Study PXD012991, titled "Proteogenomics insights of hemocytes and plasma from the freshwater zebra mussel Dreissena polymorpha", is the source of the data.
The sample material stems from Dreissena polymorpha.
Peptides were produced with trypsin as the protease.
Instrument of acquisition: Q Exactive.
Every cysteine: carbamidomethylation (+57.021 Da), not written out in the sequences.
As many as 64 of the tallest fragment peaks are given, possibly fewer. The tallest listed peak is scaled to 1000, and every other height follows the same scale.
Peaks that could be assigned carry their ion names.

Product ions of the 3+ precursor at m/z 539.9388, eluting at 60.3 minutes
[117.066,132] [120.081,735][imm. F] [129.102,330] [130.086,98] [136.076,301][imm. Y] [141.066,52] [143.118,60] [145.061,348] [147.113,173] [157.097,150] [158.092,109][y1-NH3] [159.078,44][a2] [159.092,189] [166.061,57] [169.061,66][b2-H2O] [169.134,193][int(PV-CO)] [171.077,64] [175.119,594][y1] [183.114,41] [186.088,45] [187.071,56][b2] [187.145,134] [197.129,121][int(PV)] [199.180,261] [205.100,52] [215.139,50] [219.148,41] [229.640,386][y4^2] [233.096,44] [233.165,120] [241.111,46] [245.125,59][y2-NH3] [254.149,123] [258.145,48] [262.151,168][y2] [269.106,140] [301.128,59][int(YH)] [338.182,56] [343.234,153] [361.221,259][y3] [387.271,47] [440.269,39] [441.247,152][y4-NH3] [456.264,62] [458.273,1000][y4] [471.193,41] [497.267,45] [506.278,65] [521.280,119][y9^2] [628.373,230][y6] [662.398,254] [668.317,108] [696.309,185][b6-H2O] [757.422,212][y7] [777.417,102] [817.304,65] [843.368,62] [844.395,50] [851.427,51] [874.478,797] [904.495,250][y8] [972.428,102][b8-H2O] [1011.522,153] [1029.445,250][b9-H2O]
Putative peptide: EGLNYHFEGLPVSR
Conf.: 0.99
Modifications: none | Molecular formula: C73H108N20O22 | Cleavages seen: 9 of 13 | Source protein: Phosphorylase b kinase regulatory subunit (DPMN_152383, A0A9D4FLQ6) | Residues: 457-470 | Organism: Dreissena polymorpha | Neutral mass: 1616.795 Da